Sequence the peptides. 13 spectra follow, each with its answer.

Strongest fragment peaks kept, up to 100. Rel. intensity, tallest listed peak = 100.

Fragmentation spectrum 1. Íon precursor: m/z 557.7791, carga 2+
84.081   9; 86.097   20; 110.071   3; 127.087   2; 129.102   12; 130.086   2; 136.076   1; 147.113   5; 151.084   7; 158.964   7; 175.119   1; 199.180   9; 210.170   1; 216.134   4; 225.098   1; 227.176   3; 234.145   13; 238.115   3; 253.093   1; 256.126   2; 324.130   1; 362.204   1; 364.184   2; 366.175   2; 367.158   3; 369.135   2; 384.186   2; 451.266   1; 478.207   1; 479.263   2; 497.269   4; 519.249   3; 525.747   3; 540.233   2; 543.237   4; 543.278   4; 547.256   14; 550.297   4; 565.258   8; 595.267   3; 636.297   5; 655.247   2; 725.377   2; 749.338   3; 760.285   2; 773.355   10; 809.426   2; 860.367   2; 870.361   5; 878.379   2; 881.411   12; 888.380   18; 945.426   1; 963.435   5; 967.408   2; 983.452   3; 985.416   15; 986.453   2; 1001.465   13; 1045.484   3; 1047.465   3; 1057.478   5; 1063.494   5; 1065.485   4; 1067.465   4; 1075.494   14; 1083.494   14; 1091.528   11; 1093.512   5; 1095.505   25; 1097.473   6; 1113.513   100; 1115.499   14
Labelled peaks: y1 147.113 | y2 234.145 | y9 986.453 | b8 881.411 | y1-H2O 129.102 | y1-NH3 130.086 | y2-H2O 216.134 | immonium K-NH3 84.081 | immonium Y 136.076
Best hit: KESKGYGMSK [fairly high]
Chemical formula: C47H79N13O16S; Bond coverage: 3 of 9; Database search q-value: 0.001; Protein match: Orotate phosphoribosyltransferase (pyrE, A0A060HR74); Order taken from the database: E2-M8

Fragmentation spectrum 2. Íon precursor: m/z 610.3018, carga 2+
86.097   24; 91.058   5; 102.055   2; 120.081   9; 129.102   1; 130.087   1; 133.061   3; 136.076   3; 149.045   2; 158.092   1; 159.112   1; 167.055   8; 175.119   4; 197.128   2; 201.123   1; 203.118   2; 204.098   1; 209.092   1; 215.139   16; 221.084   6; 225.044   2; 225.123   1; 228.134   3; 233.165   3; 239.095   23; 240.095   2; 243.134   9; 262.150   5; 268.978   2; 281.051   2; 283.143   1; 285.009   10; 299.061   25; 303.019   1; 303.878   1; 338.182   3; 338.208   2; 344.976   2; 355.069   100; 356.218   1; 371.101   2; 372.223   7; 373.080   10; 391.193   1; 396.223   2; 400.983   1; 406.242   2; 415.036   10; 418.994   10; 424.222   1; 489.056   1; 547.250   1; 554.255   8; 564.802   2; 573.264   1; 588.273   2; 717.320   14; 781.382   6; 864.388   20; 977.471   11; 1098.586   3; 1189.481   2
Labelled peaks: y1 175.119 | y2 262.150 | y3 391.193 | y4 554.255 | y5 717.320 | y6 864.388 | y7 977.471 | b2 243.134 | b3 356.218 | y1-NH3 158.092 | b2-H2O 225.123 | b3-H2O 338.208 | a1 102.055 | a2 215.139 | int(LFY) 424.222 | immonium L/I 86.097 | immonium F 120.081 | immonium Y 136.076
Best hit: EILFYYESR [high]
Chemical formula: C58H82N12O17; Bond coverage: 7 of 8; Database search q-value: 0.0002; Protein match: Putative CPISPR-associated protein Cas7 (cas7-1, A0A060HS64); Order taken from the database: E1-I2

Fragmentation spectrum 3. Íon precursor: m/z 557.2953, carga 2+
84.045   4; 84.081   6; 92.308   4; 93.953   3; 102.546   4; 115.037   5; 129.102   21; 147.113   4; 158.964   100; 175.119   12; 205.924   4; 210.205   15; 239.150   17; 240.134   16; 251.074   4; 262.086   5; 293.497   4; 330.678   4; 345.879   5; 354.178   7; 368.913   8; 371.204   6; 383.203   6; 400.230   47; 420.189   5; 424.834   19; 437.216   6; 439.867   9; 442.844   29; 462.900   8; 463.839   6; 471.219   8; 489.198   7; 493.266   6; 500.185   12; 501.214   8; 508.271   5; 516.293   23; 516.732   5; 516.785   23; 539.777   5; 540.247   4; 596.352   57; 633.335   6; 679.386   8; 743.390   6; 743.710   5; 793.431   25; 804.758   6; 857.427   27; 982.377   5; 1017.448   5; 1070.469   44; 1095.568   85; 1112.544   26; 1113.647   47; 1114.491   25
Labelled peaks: y1 175.119 | y3 400.230 | y5 596.352 | y6 743.390 | y7 857.427 | y8^2 493.266 | b3 371.204 | y3-NH3 383.203 | y6-CH4SO 679.386 | y7-CH4SO 793.431 | b2-H2O 239.150 | b2-NH3 240.134 | b3-NH3 354.178 | b4-NH3 501.214 | immonium Q-NH3 84.045 | immonium K-NH3 84.081
Best hit: QKNM[+15.9949]PVPQR [high]
Chemical formula: C46H80N16O14S; Bond coverage: 6 of 8; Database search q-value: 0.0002; Protein match: Uncharacterized protein (NVIE_029440, A0A060HW07); Order taken from the database: P5-V6, P7-Q8

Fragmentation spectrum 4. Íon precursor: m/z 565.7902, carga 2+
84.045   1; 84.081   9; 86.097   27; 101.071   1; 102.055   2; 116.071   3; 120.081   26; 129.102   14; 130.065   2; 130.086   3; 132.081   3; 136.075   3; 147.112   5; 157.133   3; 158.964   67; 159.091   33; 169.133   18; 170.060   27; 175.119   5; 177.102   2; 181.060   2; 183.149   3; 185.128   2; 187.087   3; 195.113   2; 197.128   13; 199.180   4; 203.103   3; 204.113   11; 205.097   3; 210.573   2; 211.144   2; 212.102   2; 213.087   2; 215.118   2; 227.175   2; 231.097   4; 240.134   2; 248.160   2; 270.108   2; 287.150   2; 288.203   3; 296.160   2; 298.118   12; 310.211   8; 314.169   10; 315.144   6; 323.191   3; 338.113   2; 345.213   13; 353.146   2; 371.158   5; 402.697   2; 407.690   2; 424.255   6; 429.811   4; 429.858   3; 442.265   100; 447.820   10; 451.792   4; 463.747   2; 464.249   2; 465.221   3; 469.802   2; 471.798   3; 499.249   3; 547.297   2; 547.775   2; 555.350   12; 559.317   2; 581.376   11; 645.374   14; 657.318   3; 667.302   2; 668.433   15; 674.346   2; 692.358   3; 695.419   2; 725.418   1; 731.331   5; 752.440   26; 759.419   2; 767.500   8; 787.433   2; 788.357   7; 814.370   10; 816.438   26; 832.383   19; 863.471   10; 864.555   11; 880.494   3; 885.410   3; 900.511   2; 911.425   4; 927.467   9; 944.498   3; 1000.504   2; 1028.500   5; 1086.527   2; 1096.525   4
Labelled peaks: y1 175.119 | y2 288.203 | y5 645.374 | y5^2 323.191 | y6 759.419 | y7 816.438 | y8 944.498 | b2 315.144 | y5-CH4SO 581.376 | y6-CH4SO 695.419 | y7-CH4SO 752.440 | y8-CH4SO 880.494 | y8-NH3 927.467 | b2-NH3 298.118 | a2 287.150 | immonium Q-NH3 84.045 | immonium L/I 86.097 | immonium Q 101.071 | immonium W 159.091
Best hit: WQGNPLM[+15.9949]LR [high]
Chemical formula: C50H79N15O13S; Bond coverage: 6 of 8; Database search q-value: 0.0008; Protein match: Putative FeS cluster assembly protein sufD (sufD, A0A060HQN8); Order taken from the database: P5-M7

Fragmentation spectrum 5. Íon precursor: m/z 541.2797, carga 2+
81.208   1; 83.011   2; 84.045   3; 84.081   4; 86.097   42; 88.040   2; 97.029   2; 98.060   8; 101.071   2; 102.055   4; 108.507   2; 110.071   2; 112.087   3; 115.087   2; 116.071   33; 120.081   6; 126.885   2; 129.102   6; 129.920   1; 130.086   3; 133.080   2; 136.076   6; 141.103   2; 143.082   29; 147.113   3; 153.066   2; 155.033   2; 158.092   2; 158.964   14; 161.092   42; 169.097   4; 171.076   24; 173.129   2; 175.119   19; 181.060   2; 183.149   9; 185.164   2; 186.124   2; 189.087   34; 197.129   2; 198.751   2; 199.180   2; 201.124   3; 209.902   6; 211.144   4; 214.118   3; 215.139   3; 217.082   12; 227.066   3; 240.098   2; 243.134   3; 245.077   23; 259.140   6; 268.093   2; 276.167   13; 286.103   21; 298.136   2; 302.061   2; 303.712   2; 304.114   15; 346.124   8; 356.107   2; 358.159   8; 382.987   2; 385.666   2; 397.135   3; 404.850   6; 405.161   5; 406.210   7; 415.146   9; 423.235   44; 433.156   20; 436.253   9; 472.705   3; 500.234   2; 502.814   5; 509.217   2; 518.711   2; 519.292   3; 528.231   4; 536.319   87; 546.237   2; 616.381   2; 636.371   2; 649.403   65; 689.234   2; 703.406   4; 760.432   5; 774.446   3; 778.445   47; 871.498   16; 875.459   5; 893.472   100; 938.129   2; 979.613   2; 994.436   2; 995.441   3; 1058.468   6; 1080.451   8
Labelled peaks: y1 175.119 | y2 276.167 | y3 423.235 | y4 536.319 | y5 649.403 | y6 778.445 | y7 893.472 | b2 189.087 | b3 304.114 | b4 433.156 | b5 546.237 | y1-NH3 158.092 | y2-NH3 259.140 | y3-NH3 406.210 | y4-NH3 519.292 | y6-H2O 760.432 | y7-H2O 875.459 | b2-H2O 171.076 | b3-H2O 286.103 | b4-H2O 415.146 | b5-H2O 528.231 | a2 161.092 | a4 405.161 | int(EI-CO) 215.139 | int(TD) 217.082 | int(DE-H2O) 227.066 | int(EI) 243.134 | int(DE) 245.077 | int(TDE) 346.124 | int(DEI) 358.159 | immonium E-H2O 84.045 | immonium L/I 86.097 | immonium D 88.040 | immonium E 102.055 | immonium R-NH3 112.087 | immonium F 120.081
Best hit: STDEIIFTR [high]
Chemical formula: C47H76N12O17; Bond coverage: 7 of 8; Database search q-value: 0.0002; Protein match: cysteine desulfurase (sufS, A0A060HFV0); Order taken from the database: S1-T2

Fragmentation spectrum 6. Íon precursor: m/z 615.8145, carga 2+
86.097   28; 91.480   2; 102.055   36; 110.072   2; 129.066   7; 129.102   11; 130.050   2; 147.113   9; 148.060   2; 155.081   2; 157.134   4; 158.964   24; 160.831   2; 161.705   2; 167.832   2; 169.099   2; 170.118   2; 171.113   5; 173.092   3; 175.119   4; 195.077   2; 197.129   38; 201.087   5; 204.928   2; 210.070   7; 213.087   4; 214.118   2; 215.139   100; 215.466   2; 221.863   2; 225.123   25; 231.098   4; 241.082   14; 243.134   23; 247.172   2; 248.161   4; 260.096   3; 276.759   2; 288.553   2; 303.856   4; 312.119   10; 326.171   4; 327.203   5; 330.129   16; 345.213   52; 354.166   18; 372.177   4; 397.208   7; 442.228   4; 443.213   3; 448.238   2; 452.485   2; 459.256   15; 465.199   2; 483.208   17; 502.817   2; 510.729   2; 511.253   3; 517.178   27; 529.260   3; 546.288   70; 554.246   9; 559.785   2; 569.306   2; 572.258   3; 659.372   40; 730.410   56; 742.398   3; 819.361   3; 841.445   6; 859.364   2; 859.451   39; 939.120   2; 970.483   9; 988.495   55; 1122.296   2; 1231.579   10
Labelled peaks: y1 147.113 | y2 248.161 | y3 345.213 | y4 459.256 | y5 546.288 | y6 659.372 | y7 730.410 | y8 859.451 | y9 988.495 | b2 243.134 | b3 372.177 | b5 572.258 | y1-H2O 129.102 | y3-H2O 327.203 | y4-NH3 442.228 | y5-NH3 529.260 | y8-H2O 841.445 | y9-H2O 970.483 | b2-H2O 225.123 | b3-H2O 354.166 | b4-H2O 483.208 | b5-H2O 554.246 | a1 102.055 | a2 215.139 | int(EA-CO) 173.092 | int(EA) 201.087 | int(EEA-H2O) 312.119 | int(EEA) 330.129 | int(IEEA) 443.213 | immonium L/I 86.097
Best hit: EIEEAISNPTK [high]
Chemical formula: C52H87N13O21; Bond coverage: 9 of 10; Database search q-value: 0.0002; Protein match: Small ribosomal subunit protein uS13 (rps13p, A0A060HPB0); Order taken from the database: E1-I2

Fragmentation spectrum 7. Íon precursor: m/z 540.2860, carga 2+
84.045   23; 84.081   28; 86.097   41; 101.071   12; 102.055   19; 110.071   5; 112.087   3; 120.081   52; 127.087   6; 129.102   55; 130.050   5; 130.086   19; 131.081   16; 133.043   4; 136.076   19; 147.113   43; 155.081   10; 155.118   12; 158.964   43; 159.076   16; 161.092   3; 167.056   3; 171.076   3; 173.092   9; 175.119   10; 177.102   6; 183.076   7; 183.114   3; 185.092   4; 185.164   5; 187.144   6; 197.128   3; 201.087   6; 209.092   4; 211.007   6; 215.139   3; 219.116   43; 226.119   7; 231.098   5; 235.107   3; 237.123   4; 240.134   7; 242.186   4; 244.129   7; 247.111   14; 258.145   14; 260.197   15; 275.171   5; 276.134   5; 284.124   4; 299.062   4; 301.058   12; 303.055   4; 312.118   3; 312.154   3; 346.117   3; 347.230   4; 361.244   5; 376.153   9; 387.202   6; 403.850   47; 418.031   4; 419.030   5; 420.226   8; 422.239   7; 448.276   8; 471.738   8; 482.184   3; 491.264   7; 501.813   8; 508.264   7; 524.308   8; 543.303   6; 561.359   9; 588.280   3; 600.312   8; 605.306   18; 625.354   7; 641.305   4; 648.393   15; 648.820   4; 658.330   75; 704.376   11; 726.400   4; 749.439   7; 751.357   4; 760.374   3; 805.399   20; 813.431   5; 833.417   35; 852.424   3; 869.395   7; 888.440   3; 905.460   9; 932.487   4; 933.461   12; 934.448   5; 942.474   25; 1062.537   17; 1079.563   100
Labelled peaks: y1 147.113 | y2 275.171 | y3 422.239 | y7 852.424 | b5 543.303 | b6 658.330 | b7 805.399 | b8 933.461 | y1-H2O 129.102 | y1-NH3 130.086 | y2-NH3 258.145 | b6-NH3 641.305 | a8 905.460 | prec 1079.563 | int(APFA) 387.202 | immonium Q-NH3 84.045 | immonium K-NH3 84.081 | immonium Q 101.071 | immonium R-NH3 112.087 | immonium F 120.081
Best hit: RAPFADFQK [high]
Chemical formula: C50H74N14O13; Bond coverage: 5 of 8; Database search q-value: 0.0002; Protein match: Uncharacterized protein (NVIE_013660, A0A060HJZ5); Order taken from the database: R1-A2, P3-A5

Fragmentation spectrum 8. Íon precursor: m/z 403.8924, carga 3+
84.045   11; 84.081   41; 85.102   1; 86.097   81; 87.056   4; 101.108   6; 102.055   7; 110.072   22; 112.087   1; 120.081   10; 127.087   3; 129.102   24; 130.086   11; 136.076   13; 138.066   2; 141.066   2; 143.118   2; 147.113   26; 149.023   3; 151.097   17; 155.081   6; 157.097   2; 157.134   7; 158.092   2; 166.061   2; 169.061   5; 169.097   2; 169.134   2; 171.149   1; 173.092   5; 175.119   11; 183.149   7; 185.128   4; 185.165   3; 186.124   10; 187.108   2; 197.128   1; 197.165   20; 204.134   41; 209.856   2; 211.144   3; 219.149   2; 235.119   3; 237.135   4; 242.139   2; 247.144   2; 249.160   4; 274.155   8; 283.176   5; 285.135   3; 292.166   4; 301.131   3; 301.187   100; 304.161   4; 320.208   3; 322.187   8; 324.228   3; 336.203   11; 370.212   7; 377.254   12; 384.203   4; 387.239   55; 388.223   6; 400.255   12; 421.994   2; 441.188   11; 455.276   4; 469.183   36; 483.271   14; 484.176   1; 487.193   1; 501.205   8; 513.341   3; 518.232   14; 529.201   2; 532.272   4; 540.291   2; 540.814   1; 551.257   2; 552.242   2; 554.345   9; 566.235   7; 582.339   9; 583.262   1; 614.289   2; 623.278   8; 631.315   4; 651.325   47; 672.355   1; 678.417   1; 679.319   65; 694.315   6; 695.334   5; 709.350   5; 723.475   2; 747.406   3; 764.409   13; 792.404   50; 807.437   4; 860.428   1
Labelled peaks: y1 147.113 | y2 204.134 | y3 301.187 | y3^2 151.097 | y4 400.255 | y5 513.341 | y7 723.475 | y10^2 540.814 | b4 487.193 | y1-H2O 129.102 | y1-NH3 130.086 | y2-H2O 186.124 | y2-NH3 187.108 | y3-H2O 283.176 | b2-H2O 169.061 | b4-H2O 469.183 | b5-H2O 566.235 | b6-H2O 679.319 | b7-H2O 792.404 | a1 102.055 | int(PG-CO) 127.087 | int(PG) 155.081 | int(VP-CO) 169.134 | int(PI-CO) 183.149 | int(VP) 197.128 | int(PI) 211.144 | int(HP) 235.119 | int(YH) 301.131 | int(PIL) 324.228 | immonium E-H2O 84.045 | immonium K-NH3 84.081 | immonium L/I 86.097 | immonium K 101.108 | immonium H 110.072 | immonium Y 136.076
Best hit: EGYHPILVPGK [high]
Chemical formula: C57H88N14O15; Bond coverage: 7 of 10; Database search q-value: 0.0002; Protein match: Putative SAM-dependent methyltransferase (NVIE_019750, A0A060HRS8); Order taken from the database: G2-H4, P5-I6

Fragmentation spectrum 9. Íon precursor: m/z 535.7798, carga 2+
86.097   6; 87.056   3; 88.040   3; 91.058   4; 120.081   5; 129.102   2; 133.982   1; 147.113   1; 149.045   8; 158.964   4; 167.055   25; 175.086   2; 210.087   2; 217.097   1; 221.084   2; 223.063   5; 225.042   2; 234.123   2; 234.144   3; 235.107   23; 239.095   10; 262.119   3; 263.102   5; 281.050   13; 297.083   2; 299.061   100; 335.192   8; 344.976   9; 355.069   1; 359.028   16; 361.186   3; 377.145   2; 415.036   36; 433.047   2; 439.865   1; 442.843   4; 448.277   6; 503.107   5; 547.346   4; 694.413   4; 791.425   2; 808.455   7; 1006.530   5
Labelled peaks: y1 147.113 | y2 234.144 | y3 335.192 | y4 448.277 | y5 547.346 | y6 694.413 | y7 808.455 | b2 263.102 | b3 377.145 | y1-H2O 129.102 | y7-NH3 791.425 | a1 88.040 | a2 235.107 | int(NFV) 361.186 | immonium L/I 86.097 | immonium N 87.056 | immonium F 120.081
Best hit: DFNFVITSK [high]
Chemical formula: C50H75N11O15; Bond coverage: 7 of 8; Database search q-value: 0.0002; Protein match: Multifunctional fusion protein (rpoA, A0A060HJ87); Order taken from the database: D1-F2

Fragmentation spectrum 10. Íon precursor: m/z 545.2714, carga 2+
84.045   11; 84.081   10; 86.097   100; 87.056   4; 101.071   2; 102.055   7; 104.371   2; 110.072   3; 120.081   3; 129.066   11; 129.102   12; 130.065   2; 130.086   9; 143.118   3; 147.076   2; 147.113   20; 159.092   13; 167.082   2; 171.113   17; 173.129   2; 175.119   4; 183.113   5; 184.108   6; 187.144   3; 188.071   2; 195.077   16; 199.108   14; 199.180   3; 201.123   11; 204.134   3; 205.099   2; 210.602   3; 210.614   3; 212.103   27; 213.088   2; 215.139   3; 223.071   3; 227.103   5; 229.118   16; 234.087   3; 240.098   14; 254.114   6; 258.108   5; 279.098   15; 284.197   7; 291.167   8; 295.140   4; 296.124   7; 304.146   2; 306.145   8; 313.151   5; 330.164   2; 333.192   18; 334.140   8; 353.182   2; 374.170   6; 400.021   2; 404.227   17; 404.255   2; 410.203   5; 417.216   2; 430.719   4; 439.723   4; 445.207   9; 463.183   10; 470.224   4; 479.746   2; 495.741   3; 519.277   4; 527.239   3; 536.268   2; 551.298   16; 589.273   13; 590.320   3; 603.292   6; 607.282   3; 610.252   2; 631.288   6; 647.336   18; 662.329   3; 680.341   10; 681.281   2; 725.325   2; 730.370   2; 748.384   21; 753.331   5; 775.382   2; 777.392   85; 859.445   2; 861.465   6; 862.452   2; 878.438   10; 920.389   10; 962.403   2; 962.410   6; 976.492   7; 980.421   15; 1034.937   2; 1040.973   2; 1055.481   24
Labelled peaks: y1 147.113 | y2 333.192 | y3 404.227 | y4 551.298 | y5 680.341 | y6 777.392 | y7 878.438 | y7^2 439.723 | b2 212.103 | b3 313.151 | b4 410.203 | y1-H2O 129.102 | y1-NH3 130.086 | y5-H2O 662.329 | y7-H2O^2 430.719 | b2-NH3 195.077 | b3-H2O 295.140 | b3-NH3 296.124 | a1 87.056 | a2 184.108 | prec-H2O^2 536.268 | int(PEF) 374.170 | int(PEFA) 445.207 | int(PEFAW) 631.288 | immonium E-H2O 84.045 | immonium K-NH3 84.081 | immonium E 102.055 | immonium F 120.081 | immonium W 159.092
Best hit: NPTPEFAWK [high]
Chemical formula: C52H72N12O14; Bond coverage: 7 of 8; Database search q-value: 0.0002; Protein match: Protoheme IX farnesyltransferase (ctaB-1, A0A060HMV6); Order taken from the database: N1-P2

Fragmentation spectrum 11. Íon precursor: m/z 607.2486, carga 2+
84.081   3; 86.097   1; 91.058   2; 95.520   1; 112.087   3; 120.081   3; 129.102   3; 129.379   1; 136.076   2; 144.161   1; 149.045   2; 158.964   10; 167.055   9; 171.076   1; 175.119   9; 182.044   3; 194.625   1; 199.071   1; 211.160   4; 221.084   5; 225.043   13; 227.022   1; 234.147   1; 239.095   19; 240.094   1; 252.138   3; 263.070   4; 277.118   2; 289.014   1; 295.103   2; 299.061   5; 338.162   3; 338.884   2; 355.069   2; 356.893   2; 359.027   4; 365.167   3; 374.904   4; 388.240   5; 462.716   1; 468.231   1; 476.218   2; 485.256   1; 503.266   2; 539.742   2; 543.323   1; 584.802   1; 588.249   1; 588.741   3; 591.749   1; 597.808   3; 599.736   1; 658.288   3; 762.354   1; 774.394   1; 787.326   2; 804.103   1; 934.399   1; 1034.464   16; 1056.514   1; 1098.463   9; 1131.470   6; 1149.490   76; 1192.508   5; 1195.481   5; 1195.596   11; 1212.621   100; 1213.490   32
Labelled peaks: y1 175.119 | y3 388.240 | y4 503.266 | y6^2 338.162 | y8^2 476.218 | y9 1098.463 | b2 263.070 | y4-H2O 485.256 | y6-NH3 658.288 | y7-NH3 787.326 | y8-NH3 934.399 | y9-CH4SO 1034.464 | b2-CH4SO 199.071 | prec 1213.490 | immonium R-NH3 112.087 | immonium F 120.081
Best hit: DM[+15.9949]FEGDDGRR [fairly high]
Chemical formula: C47H72N16O20S; Bond coverage: 6 of 9; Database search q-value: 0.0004; Protein match: Putative sensor protein (NVIE_001930, A0A060HLB0); Order taken from the database: F3-E4, G5-D6, G8-R9

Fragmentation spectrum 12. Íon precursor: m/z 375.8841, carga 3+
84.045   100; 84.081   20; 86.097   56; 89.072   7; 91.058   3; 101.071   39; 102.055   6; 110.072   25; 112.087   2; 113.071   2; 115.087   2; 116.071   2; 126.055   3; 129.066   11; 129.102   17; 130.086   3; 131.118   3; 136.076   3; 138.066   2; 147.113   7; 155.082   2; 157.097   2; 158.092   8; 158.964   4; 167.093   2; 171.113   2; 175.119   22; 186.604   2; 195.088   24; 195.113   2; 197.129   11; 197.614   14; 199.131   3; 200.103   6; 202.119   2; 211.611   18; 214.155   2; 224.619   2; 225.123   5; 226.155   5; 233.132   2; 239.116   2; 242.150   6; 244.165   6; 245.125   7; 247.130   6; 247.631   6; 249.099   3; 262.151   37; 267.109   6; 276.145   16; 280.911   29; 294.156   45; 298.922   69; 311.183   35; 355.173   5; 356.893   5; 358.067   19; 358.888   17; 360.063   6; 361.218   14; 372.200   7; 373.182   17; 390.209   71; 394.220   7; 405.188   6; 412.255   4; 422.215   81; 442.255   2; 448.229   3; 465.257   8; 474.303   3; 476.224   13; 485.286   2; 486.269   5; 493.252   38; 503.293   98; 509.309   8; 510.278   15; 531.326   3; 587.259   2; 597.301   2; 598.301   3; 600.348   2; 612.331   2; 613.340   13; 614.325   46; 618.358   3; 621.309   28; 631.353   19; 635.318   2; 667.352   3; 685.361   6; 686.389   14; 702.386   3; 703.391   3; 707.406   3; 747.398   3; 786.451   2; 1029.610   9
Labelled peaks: y1 175.119 | y2 262.151 | y3 361.218 | y4 474.303 | y5 531.326 | y6 618.358 | y7 747.398 | y1-NH3 158.092 | y2-NH3 245.125 | y6-H2O 600.348 | b6-NH3 635.318 | immonium E-H2O 84.045 | immonium K-NH3 84.081 | immonium L/I 86.097 | immonium E 102.055 | immonium H 110.072 | immonium R-NH3 112.087
Best hit: KLHESGLVSR [fairly high]
Chemical formula: C48H84N16O15; Bond coverage: 7 of 9; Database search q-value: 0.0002; Protein match: HTH marR-type domain-containing protein (NVIE_020510, A0A060HS29); Order taken from the database: K1-H3

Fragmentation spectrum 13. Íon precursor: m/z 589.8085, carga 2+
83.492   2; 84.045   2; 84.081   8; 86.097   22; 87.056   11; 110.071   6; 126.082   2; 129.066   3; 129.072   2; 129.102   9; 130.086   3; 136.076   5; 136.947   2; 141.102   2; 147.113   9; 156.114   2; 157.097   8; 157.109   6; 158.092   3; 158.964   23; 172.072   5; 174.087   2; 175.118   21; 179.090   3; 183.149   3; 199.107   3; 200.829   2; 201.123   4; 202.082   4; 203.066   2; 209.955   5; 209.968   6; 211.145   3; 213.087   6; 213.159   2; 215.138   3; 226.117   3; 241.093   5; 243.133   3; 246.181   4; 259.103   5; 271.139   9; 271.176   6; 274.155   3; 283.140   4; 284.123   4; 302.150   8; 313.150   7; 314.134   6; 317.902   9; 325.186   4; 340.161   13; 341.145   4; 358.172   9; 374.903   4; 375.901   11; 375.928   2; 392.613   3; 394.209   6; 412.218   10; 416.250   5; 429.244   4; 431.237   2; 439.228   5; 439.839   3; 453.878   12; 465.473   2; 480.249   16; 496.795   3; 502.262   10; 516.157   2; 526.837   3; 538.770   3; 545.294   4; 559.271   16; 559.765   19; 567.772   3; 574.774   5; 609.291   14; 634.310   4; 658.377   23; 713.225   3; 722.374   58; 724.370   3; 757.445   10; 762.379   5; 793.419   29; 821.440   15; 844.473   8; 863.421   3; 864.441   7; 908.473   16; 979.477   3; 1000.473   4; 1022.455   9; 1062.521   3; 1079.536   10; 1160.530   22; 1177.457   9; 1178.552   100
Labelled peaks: y1 147.113 | y2 246.181 | y4 480.249 | y5 609.291 | y6 722.374 | y7 821.440 | y8 908.473 | y10 1079.536 | b2 157.097 | b3 271.139 | b4 358.172 | y1-NH3 130.086 | y4-CH4SO 416.250 | y5-CH4SO 545.294 | y6-CH4SO 658.377 | y7-CH4SO 757.445 | y8-CH4SO 844.473 | y10-NH3 1062.521 | b4-H2O 340.161 | b4-NH3 341.145 | b5-H2O 439.228 | a2 129.102 | int(GNS-H2O) 241.093 | int(GNS) 259.103 | immonium E-H2O 84.045 | immonium K-NH3 84.081 | immonium L/I 86.097 | immonium N 87.056
Best hit: VGNSVLESM[+15.9949]VK [high]
Chemical formula: C49H87N13O18S; Bond coverage: 9 of 10; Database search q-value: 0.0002; Protein match: CoA-binding protein (NVIE_003120, A0A060HMT2); Order taken from the database: S8-M9

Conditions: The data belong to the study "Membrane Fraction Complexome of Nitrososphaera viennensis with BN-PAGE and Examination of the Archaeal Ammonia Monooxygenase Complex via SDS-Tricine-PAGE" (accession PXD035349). The origin of the sample is Nitrososphaera viennensis EN76. Cleaved with trypsin. Analysis was carried out on Q Exactive HF. Fragment peaks have been charge-reduced to 1+ wherever their charge could be determined.